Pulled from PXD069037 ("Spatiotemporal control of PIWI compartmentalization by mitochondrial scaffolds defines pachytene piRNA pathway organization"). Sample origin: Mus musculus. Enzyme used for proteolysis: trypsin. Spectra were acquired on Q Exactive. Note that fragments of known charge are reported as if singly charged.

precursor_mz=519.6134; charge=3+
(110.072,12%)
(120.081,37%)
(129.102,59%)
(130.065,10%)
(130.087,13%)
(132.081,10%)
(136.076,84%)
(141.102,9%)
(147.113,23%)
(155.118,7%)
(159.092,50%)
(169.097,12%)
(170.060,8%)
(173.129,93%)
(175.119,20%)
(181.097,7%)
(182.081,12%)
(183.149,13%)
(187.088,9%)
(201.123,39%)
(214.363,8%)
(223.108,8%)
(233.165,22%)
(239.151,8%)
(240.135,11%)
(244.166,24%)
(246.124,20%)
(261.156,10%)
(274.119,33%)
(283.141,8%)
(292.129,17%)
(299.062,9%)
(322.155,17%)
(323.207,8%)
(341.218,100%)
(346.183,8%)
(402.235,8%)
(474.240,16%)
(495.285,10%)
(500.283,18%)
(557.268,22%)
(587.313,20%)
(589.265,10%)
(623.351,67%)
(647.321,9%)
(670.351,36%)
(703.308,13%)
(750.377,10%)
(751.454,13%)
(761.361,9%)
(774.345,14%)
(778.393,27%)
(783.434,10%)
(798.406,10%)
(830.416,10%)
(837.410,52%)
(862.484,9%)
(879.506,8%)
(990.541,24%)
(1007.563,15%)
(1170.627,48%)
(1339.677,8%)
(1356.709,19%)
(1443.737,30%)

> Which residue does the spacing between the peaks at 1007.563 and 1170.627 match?
The peaks are 163.064 apart, matching tyrosine (Y) with residue mass 163.063.

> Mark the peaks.
147.11 is y1 +K, 244.17 is y2 +P, 341.22 is y3 +P, 623.35 is y6 +PGQ, 879.51 is y8 +QK, 1007.56 is y9 +Q, 1170.63 is y10 +Y, 1356.71 is y11 +W, 1443.74 is y12 +S, 201.12 is b2 +LS, 129.10 is y1-18, 130.09 is y1-17, 323.21 is y3-18, 862.48 is y8-17, 990.54 is y9-17, 1339.68 is y11-17, 173.13 is a2, 246.12 is int. SW-28, 274.12 is int. SW, 283.14 is int. PGQ, 292.13 is int. YQ, 136.08 is imm(Y), 159.09 is imm(W)

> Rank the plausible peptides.
* LSWYQQKPGQPPK (confidence 99%)

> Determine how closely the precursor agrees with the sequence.
Calculated m/z 519.6122 implies an error of +2.3 ppm.

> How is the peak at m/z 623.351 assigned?
Ion y6 is the peak at m/z 623.351: the last 6 residues (PGQPPK), charge 1+.